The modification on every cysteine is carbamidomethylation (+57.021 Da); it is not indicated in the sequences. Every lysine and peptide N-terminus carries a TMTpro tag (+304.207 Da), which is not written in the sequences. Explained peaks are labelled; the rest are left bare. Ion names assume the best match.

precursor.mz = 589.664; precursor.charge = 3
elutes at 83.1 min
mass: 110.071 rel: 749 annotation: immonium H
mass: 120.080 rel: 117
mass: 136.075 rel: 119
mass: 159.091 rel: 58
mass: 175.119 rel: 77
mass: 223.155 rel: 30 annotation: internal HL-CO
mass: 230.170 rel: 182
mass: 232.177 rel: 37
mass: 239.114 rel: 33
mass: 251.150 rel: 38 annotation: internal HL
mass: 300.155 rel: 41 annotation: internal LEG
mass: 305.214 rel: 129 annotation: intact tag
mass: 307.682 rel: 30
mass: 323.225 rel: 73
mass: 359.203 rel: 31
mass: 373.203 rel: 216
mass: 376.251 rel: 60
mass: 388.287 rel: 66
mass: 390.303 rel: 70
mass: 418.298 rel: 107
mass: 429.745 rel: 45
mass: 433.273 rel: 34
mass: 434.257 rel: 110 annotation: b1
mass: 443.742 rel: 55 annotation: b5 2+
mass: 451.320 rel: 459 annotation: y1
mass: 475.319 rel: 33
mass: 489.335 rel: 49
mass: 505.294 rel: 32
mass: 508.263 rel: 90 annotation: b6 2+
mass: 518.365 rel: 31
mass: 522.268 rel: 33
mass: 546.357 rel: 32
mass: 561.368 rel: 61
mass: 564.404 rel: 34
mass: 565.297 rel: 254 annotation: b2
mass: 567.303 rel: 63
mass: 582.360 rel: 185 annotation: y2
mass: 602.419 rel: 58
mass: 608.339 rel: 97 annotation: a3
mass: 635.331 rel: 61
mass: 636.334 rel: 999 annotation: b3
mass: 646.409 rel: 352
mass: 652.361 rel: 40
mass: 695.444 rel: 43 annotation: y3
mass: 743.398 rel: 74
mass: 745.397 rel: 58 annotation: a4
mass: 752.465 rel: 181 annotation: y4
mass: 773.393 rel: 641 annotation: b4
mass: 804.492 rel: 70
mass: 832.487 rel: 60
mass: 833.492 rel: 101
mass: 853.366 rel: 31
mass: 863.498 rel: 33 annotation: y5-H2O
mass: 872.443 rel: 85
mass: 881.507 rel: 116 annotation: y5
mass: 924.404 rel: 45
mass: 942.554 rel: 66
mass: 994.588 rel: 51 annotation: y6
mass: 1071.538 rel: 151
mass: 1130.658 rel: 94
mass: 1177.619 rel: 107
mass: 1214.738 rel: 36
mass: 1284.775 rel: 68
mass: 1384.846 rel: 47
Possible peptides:
- EMAHLEGLMK (very high)
Modifications: only the fixed ones | Molecular formula: C65[13C]14H133N15[15N]4O21S2 | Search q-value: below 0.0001 | Precursor neutral mass: 1765.970 Da

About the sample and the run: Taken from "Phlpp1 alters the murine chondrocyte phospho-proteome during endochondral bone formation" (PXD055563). The sample was taken from Mus musculus. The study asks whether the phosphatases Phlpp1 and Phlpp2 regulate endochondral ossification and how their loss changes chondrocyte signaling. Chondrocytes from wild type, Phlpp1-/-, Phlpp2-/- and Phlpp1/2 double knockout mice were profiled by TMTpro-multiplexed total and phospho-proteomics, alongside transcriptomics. Sample details: material: chondrocytes; extract: total protein (unenriched); fraction: 06. enzyme=trypsin. The instrument was Orbitrap Fusion Lumos.